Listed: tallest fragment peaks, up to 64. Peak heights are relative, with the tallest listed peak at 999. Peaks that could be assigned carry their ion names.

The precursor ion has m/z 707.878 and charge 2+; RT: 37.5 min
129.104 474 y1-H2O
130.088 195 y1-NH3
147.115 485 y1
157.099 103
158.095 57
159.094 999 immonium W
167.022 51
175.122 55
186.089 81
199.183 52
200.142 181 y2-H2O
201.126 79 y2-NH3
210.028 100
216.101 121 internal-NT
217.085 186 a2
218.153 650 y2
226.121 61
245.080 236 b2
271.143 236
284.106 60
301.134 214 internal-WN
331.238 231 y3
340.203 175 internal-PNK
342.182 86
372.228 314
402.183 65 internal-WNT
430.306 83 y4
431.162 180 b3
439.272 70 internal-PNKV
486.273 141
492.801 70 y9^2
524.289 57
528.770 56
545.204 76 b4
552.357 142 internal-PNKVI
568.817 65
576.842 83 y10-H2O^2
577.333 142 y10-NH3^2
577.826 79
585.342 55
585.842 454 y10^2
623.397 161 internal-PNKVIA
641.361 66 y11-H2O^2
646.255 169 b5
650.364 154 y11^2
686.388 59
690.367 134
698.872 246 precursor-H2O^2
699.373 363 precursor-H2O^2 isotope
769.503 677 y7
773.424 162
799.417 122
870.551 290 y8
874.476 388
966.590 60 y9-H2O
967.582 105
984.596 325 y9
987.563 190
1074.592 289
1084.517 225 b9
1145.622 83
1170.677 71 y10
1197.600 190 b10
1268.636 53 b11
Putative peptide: DEWNTPNKVIAK
Reliability: 0.99
Also possible: nothing close
Theoretical neutral mass: 1413.7252 Da
Intensity explained: 73%
Bond coverage: 9 of 11
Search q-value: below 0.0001
Source protein: D-alanyl carrier protein (dltC, A0AB35FYA6)
Neutral mass: 1413.741 Da
Residues the ladder does not order: P6-K8
Probably co-isolated: GVNASLTSTVNPQK [z=2] - b2 = 157.099, b3 = 271.143, b4 = 342.182, y3 = 372.228, y4 = 486.273, y5 = 585.342, y6 = 686.388, y7 = 773.424, y8 = 874.476, y9 = 987.563, y10 = 1074.592

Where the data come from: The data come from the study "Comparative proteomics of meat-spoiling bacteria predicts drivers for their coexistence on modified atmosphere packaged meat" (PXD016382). Experimental condition: material: bacterial cells; medium: meat simulation medium; time: exponential growth phase. Digestion was done with trypsin. Mass spectrometer Q Exactive HF-X, fragmentation HCD.